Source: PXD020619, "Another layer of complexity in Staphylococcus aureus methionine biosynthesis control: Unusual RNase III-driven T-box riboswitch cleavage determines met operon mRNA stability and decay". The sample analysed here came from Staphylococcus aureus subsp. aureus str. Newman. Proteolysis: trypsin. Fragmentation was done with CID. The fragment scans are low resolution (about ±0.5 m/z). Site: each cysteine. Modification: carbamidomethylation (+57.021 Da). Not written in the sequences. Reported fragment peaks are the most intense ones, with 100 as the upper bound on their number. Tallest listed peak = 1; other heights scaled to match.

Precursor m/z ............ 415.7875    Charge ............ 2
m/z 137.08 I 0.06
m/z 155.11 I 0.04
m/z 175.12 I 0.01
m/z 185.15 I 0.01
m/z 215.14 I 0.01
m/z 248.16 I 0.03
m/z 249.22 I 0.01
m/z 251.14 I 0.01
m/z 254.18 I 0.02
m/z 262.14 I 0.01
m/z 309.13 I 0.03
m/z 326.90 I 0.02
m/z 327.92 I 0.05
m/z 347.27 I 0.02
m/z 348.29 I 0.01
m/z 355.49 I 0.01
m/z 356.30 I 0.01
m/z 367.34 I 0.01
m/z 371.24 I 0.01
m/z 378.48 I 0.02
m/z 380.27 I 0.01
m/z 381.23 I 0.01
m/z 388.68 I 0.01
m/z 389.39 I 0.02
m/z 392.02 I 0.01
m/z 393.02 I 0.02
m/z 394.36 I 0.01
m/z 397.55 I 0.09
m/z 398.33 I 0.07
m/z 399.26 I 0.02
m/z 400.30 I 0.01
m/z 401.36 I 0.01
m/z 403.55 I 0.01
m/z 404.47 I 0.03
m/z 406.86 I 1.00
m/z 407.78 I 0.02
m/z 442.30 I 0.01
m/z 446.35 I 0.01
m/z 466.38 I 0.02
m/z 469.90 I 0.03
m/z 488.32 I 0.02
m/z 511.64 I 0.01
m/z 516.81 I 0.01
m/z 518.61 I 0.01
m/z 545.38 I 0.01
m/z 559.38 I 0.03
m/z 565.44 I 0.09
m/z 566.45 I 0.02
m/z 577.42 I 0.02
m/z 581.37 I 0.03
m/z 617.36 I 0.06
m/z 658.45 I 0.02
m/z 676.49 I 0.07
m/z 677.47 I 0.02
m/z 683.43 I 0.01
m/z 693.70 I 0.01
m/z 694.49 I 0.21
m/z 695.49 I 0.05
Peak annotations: {"155.11": "y1", "565.44": "y5", "694.49": "y6", "577.42": "b5", "137.08": "y1-H2O", "248.16": "b2-H2O", "347.27": "b3-H2O", "559.38": "b5-H2O", "658.45": "b6-H2O", "406.86": "precursor-H2O++", "566.45": "y5 13C", "695.49": "y6 13C"}
Likeliest peptide: K(+8.01)EVVLVK(+8.01), probability 0.99
Precursor mass error: -0.4 ppm; Share of listed intensity explained: 62%; Cleavages seen: 4 of 6; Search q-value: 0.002